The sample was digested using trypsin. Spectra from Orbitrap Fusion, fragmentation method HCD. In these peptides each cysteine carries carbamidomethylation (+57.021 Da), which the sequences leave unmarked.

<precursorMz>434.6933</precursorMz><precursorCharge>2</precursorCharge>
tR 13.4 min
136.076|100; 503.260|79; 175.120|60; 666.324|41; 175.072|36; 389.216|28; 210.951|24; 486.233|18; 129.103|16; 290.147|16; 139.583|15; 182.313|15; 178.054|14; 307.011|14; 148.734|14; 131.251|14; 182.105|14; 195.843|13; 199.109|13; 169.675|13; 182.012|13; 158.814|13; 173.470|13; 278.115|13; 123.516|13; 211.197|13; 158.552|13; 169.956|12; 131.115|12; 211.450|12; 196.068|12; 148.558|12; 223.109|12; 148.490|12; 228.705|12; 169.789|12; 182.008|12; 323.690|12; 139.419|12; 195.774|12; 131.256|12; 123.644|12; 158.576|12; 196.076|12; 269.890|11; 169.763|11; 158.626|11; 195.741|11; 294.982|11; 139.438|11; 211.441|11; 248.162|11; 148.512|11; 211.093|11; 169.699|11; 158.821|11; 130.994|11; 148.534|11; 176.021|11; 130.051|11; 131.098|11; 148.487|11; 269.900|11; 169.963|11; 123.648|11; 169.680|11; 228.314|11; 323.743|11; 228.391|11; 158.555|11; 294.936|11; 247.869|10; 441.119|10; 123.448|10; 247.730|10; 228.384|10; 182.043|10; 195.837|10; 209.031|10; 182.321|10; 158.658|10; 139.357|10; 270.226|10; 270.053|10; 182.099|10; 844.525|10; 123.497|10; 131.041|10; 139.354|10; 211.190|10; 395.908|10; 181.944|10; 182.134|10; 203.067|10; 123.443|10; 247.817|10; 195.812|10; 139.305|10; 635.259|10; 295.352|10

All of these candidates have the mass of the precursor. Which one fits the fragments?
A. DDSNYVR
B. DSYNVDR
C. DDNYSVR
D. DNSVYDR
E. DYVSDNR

The answer is DSYNVDR, option B. Matched b and y ions by option: 1 for A, 6 for B, 1 for C, 2 for D and 1 for E.

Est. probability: 98%
Fragment assignments:
* 136.076 = immonium Y
* 175.072 = a2+
* 175.120 = y1+
* 203.067 = b2+
* 290.147 = y2+
* 389.216 = y3+
* 486.233 = y4-NH3+
* 503.260 = y4+
* 666.324 = y5+